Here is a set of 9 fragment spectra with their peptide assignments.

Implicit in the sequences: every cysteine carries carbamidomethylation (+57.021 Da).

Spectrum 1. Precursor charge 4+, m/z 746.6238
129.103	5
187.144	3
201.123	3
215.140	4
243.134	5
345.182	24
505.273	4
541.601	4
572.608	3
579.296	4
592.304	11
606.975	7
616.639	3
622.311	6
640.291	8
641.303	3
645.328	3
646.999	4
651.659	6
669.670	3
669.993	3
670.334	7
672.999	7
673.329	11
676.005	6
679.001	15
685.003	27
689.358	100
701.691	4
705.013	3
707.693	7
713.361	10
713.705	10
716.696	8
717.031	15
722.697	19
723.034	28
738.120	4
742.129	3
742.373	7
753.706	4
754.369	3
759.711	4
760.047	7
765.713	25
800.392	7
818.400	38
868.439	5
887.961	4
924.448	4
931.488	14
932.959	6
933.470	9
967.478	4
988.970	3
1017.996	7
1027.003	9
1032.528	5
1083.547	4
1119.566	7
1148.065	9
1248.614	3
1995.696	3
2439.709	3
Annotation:
mz,ion
505.273,y5
592.304,y6 +S
689.358,y7 +P
345.182,y7++
818.400,y8 +E
931.488,y9 +I
1032.528,y10 +T
1119.566,y11 +S
1248.614,y12 +E
640.291,b10++
541.601,b13+++ +KKS
868.439,b14++ +I
579.296,b14+++
932.959,b15++ +E
622.311,b15+++
1027.003,b17++ +ST
685.003,b17+++
1083.547,b18++ +I
722.697,b18+++
1148.065,b19++ +E
765.713,b19+++
800.392,y8-H2O
924.448,b15-NH3++
967.478,b16-H2O++
1017.996,b17-H2O++
742.129,parent-H2O++++
742.373,parent-NH3++++
187.144,internal-TI-CO
201.123,internal-SI
215.140,internal-TI
243.134,internal-IE
723.034,b18+++ M+1
Proposed peptides:
1. DYKDRRNESDKKSIESTIEPSSRTAA | 90%
Protein match: Protein PRRC2C-like (LOC113493000, A0A7E5VE28)
Species: Trichoplusia ni

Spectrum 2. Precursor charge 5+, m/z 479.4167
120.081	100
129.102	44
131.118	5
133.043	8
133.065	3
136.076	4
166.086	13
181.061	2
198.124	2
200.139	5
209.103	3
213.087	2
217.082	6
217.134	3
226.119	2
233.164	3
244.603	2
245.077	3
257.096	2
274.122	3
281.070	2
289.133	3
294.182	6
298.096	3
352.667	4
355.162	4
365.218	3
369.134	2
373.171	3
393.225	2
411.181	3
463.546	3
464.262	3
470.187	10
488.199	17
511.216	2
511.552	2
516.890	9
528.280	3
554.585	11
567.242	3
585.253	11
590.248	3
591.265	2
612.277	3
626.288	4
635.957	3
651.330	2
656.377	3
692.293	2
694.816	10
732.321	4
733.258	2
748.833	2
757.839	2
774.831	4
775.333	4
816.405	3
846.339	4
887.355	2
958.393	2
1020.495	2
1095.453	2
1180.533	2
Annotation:
mz,ion
166.086,y1 +F
294.182,y2 +K
365.218,y3 +A
528.280,y4 +Y
656.377,y5 +K
816.405,y6 +C
1020.495,y8 +GF
1180.533,y9 +C
626.288,y10++ +A
694.816,y11++ +H
463.546,y11+++
774.831,y12++ +C
516.890,y12+++
554.585,y13+++ +L
635.957,y15+++ +PF
245.077,b2 +DE
373.171,b3 +K
488.199,b4 +D
244.603,b4++
585.253,b5 +P
732.321,b6 +F
355.162,b3-H2O
470.187,b4-H2O
567.242,b5-H2O
217.082,a2
200.139,internal-AK
209.103,internal-HA
213.087,internal-DP
274.122,internal-LC
289.133,internal-CK
298.096,internal-CH
369.134,internal-CHA
411.181,internal-LCH
120.081,immonium F
133.043,immonium C(cam)
136.076,immonium Y
775.333,y12++ M+1
Proposed peptides:
1. DEKDPFLCHACGFCKYAKF | 99%
Protein match: Protein purity of essence (LOC113494523, A0A7E5VK81)
Species: Trichoplusia ni

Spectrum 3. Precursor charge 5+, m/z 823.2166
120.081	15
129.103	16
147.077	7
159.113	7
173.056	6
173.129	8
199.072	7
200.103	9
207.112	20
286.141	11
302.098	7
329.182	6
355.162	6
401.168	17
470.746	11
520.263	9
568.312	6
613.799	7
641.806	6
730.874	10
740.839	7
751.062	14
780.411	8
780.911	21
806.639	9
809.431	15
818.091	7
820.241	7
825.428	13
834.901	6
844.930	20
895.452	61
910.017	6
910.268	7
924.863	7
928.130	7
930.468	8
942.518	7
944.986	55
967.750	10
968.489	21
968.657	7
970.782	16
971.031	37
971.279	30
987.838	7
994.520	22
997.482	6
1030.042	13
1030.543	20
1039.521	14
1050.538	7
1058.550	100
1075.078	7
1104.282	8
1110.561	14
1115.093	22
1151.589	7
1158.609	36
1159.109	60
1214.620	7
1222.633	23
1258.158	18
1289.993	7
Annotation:
mz,ion
200.103,y4++
730.874,y13++
780.411,y14++ +V
844.930,y15++ +E
895.452,y16++ +T
944.986,y17++ +V
994.520,y18++ +V
1030.042,y19++ +A
1058.550,y20++ +G
1115.093,y21++ +I
1158.609,y22++ +S
1222.633,y23++ +Q
1258.158,y24++ +A
173.056,b2 +DG
286.141,b3 +L
401.168,b4 +D
968.489,b9
1039.521,b10 +A
520.263,b10++
1110.561,b11 +A
641.806,b13++ +DG
834.901,b17++
740.839,b15-H2O++
302.098,internal-DGE
329.182,internal-QSI
1030.543,y19++ M+1
1159.109,y22++ M+1
Proposed peptides:
1. DGLDPNRSIAADGESVAQSIGAVVTEVSSSSSRKWRHATA | 99%
Protein match: Rapamycin-insensitive companion of mTOR (LOC113494981, A0A7E5VM20)
Species: Trichoplusia ni

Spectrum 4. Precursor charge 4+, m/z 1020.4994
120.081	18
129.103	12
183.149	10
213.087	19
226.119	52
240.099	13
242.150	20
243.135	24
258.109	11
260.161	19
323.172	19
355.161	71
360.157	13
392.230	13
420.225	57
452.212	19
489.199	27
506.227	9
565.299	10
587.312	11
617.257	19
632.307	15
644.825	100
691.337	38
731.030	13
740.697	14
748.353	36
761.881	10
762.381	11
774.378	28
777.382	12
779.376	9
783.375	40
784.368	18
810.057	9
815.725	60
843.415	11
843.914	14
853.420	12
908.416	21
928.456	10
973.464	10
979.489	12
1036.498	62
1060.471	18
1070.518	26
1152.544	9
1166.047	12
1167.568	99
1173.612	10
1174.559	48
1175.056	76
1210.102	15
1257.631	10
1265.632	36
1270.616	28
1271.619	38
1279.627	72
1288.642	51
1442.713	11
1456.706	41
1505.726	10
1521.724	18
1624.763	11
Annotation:
mz,ion
260.161,y2 +QL
748.353,y6
973.464,y8 +PQ
1070.518,y9 +P
1167.568,y10 +P
1521.724,y13 +PQE
1173.612,b10
587.312,b10++
1288.642,b11 +D
644.825,b11++
761.881,b13++ +PH
843.415,b14++ +Y
1036.498,b18++
691.337,b18+++
1174.559,b20++ +FE
783.375,b20+++
815.725,b21+++ +P
1279.627,b22++ +L
853.420,b22+++
928.456,b24+++ +PQ
1456.706,b25++ +E
242.150,y2-H2O
243.135,y2-NH3
1271.619,b11-NH3
1505.726,b13-NH3
1166.047,b20-NH3++
213.087,internal-DP
226.119,internal-PQ
240.099,internal-QE-H2O
258.109,internal-QE
323.172,internal-PPQ
355.161,internal-PQE
360.157,internal-PDF
420.225,internal-PPPQ
452.212,internal-PQEP
489.199,internal-DFEP
565.299,internal-PLPQE
617.257,internal-PDFEQ
632.307,internal-PPPQPD
120.081,immonium F
762.381,b13++ M+1
843.914,b14++ M+1
1175.056,b20++ M+1
Proposed peptides:
1. DRPLATPRHEDPHYTLGDFEPLPQEPPPQPDFEQL | 90%
Protein match: Uncharacterized protein LOC113493124 (LOC113493124, A0A7E5VEQ8)
Species: Trichoplusia ni

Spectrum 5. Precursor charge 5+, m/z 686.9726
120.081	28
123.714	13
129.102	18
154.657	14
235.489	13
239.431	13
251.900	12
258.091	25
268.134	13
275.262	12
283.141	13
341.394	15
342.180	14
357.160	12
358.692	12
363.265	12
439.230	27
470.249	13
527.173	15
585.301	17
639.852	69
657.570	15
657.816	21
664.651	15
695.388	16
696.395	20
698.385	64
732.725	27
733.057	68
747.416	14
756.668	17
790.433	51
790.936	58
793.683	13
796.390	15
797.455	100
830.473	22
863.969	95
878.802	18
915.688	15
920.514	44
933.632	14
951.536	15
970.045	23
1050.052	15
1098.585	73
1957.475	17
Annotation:
mz,ion
639.852,y11++
696.395,y12++ +I
790.433,y14++ +ST
863.969,y15++ +F
920.514,y16++ +I
970.045,y17++ +V
1050.052,y18++ +C
1098.585,y19++ +P
732.725,y19+++
878.802,y24+++
585.301,b5
698.385,b6 +I
797.455,b7 +V
951.536,b9 +PG
258.091,internal-PC
283.141,internal-PGQ
342.180,internal-GQGV
357.160,internal-VPC
439.230,internal-PGQGV
120.081,immonium F
733.057,y19+++ M+1
790.936,y14++ M+1
Proposed peptides:
1. DERLAIVPGQGVPCVIFSTIPYSKTVRNARS | 90%
Protein match: CDK5 and ABL1 enzyme substrate 2 isoform X1 (LOC113493470, A0A7E5VG38)
Species: Trichoplusia ni

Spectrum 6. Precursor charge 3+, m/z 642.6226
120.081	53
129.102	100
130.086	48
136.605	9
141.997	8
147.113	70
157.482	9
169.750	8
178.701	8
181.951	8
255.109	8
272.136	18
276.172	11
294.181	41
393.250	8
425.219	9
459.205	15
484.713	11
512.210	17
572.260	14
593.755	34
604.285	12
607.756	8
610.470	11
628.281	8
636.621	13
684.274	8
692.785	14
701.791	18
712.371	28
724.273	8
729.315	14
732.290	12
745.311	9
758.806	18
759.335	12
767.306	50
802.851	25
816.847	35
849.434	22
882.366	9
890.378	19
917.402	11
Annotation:
mz,ion
147.113,y1 +K
294.181,y2 +F
393.250,y3 +V
712.371,y6 +STM
849.434,y7 +H
425.219,y7++
759.335,y12++
604.285,y14+++ +RH
272.136,b2 +DR
572.260,b4 +HY
732.290,b5 +C
917.402,b7 +GK
459.205,b7++
607.756,b9++ +CH
701.791,b11++ +ST
767.306,b12++ +M
816.847,b13++ +V
890.378,b14++ +F
129.102,y1-H2O
130.086,y1-NH3
276.172,y2-H2O
255.109,b2-NH3
692.785,b11-H2O++
758.806,b12-NH3++
636.621,parent-H2O+++
120.081,immonium F
Proposed peptides:
1. DRHYCGKCHSTMVFK | 99%

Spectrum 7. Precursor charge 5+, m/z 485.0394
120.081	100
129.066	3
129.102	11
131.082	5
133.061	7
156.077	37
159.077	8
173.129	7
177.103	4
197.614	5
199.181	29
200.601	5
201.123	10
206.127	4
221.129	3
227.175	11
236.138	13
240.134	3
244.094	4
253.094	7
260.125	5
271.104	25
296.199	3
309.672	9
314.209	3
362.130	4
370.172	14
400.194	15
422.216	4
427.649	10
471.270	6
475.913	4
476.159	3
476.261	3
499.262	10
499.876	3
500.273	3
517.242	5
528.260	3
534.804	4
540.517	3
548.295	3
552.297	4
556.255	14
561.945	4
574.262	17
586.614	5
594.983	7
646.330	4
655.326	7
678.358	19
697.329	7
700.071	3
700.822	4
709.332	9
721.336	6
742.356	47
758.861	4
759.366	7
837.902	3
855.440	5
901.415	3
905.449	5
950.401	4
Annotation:
mz,ion
156.077,y1 +H
271.104,y2 +D
370.172,y3 +V
517.242,y4 +F
574.262,y5 +G
721.336,y6 +F
950.401,y8 +ND
709.332,y12++
758.861,y13++ +V
837.902,y15++ +GT
244.094,b2 +DQ
400.194,b3 +R
200.601,b3++
499.262,b4 +V
646.330,b5 +F
905.449,b8 +TGT
253.094,y2-H2O
556.255,y5-H2O
700.822,y12-NH3++
471.270,a4
131.082,internal-TG-CO
159.077,internal-TG
173.129,internal-TV-CO
201.123,internal-TV
260.125,internal-TGT
120.081,immonium F
759.366,y13++ M+1
Proposed peptides:
1. DQRVFTGTVTKTHNDFGFVDH | 99%
Protein match: Cell division cycle and apoptosis regulator protein 1-like (LOC113500549, A0A7E5W9M1)
Species: Trichoplusia ni

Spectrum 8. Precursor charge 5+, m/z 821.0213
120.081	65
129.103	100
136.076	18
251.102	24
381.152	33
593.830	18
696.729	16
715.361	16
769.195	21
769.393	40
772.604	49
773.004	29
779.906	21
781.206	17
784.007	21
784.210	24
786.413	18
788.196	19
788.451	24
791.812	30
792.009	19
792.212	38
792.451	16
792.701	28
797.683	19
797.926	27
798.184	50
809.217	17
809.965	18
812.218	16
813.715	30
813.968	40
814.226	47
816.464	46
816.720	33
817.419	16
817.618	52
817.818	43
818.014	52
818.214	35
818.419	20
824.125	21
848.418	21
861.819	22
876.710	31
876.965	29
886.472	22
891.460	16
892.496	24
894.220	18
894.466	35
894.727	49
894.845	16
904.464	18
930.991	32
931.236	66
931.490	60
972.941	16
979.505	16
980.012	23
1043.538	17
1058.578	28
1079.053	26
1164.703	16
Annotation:
mz,ion
1058.578,y9
593.830,y10++ +K
715.361,y12++ +QD
886.472,y15++ +TQL
979.505,y16++ +W
1043.538,y17++ +Q
1079.053,y18++ +A
381.152,b4
904.464,b17++
891.460,b24+++
817.419,parent-H2O^5
817.618,parent-NH3^5
120.081,immonium F
817.818,parent-NH3^5 M+1
818.014,parent-NH3^5 M+2
818.214,parent-NH3^5 M+3
980.012,y16++ M+1
Proposed peptides:
1. DAGHFAAEDIAARLQQLHAQWTQLQDKAAQRKQDLE | 90%
Protein match: Spectrin alpha chain isoform X1 (LOC113494614, A0A7E5VKL6)
Species: Trichoplusia ni

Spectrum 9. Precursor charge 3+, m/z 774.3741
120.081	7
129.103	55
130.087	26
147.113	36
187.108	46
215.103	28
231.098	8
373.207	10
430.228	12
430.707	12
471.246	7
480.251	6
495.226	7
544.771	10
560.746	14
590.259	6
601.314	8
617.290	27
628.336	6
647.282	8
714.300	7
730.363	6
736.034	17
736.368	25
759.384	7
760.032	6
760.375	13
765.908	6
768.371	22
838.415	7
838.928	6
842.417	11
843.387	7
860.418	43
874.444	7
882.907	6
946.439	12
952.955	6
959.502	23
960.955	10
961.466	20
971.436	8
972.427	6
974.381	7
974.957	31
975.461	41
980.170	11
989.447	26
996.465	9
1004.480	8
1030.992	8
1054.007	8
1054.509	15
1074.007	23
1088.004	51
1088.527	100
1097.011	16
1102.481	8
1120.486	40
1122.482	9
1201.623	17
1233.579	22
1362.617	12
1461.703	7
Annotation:
mz,ion
147.113,y1 +K
373.207,y3 +PE
187.108,y3++
430.228,y4 +G
590.259,y5 +C
647.282,y6 +G
430.707,y8++ +GR
989.447,y9 +E
495.226,y9++
1120.486,y10 +M
560.746,y10++
1233.579,y11 +I
617.290,y11++
1362.617,y12 +E
882.907,y16++
960.955,y17++ +R
1004.480,y18++ +S
1054.007,y19++ +V
736.034,y20+++ +V
215.103,b2 +DV
628.336,b6
759.384,b7 +M
860.418,b8 +T
959.502,b9 +V
480.251,b9++
1088.527,b10 +E
544.771,b10++
1201.623,b11 +I
601.314,b11++
1461.703,b13 +ME
946.439,b17++
974.957,b18++ +G
1088.004,b20++ +PE
129.103,y1-H2O
130.087,y1-NH3
971.436,y9-H2O
972.427,y9-NH3
1102.481,y10-H2O
842.417,b8-H2O
471.246,b9-H2O++
768.371,parent-H2O+++
736.368,y20+++ M+1
975.461,b18++ M+1
1054.509,y19++ M+1
Proposed peptides:
1. DVVSRAMTVEIMEGRGCGPEK | 99%

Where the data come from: The sample originates from Trichoplusia ni. Sample conditions: strain: High Five cells; material: purified recombinant human UBR4/KCMF1/CALM1 complex with copurified insect proteins; extract: HisTrap affinity and size-exclusion purification. The peptides come from proteins digested with Asp-N. Spectra were acquired by HCD fragmentation; the instrument was Orbitrap Exploris 480.